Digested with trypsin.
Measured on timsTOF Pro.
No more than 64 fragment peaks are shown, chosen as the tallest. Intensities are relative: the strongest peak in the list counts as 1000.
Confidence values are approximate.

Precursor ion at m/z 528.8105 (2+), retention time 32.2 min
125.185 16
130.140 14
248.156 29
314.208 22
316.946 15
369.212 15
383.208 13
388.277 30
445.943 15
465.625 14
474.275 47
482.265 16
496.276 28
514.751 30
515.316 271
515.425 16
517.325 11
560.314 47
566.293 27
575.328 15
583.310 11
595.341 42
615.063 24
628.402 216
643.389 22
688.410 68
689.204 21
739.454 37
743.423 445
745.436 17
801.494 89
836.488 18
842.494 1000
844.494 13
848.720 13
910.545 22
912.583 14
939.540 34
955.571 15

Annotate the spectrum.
[(248.16, "y2"), (515.32, "y5"), (628.40, "y6"), (743.42, "y7"), (842.49, "y8"), (955.57, "y9"), (314.21, "b3"), (369.21, "internal-PGLT")]

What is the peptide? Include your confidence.
TLVDLPGLTK (near certain)

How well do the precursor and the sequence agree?
The m/z should be 528.8186 in theory, so the error is -15.3 ppm.

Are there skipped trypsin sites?
Missed sites: 0.